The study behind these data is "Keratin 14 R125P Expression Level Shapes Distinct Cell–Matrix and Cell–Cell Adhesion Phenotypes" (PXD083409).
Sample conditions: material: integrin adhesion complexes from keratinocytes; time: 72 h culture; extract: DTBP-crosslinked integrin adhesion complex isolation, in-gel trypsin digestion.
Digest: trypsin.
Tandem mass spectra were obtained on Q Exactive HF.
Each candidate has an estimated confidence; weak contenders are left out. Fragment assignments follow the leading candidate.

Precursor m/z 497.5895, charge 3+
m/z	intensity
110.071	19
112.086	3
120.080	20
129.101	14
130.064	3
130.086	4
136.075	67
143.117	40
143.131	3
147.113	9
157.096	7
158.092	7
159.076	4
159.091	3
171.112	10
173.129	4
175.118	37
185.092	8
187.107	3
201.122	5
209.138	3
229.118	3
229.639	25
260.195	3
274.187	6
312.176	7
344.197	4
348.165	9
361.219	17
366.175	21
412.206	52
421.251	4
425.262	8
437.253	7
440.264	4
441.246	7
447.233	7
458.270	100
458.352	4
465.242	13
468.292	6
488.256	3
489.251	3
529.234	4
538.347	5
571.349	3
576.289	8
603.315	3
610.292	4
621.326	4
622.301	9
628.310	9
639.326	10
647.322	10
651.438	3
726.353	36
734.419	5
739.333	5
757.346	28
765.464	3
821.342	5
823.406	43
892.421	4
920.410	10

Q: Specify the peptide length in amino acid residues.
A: Number of residues: 12.

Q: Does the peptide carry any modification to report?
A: No, nothing to report.

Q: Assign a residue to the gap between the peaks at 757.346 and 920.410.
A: The match is tyrosine (Y): gap 163.064, residue mass 163.063.

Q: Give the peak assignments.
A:
  110.071 imm H
  112.086 imm R-NH3
  136.075 imm Y
  157.096 PS-CO internal
  158.092 y1-NH3
  175.118 y1
  185.092 PS internal
  187.107 SV internal
  201.122 a2
  229.118 b2
  229.639 y4++
  274.187 y2
  348.165 b3-H2O
  361.219 y3
  366.175 b3
  440.264 y4-H2O
  441.246 y4-NH3
  447.233 b4-H2O
  458.270 y4
  465.242 b4
  529.234 HVYE internal
  571.349 y5
  610.292 b5-H2O
  628.310 b5
  734.419 y6
  739.333 b6-H2O
  757.346 b6
  892.421 a7
  920.410 b7

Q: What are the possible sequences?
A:
1. EVHVYEYIPSVR (0.90)

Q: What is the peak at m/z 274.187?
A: The ion observed at m/z 274.187 is y2. It represents the last 2 residues (VR), charge 1+.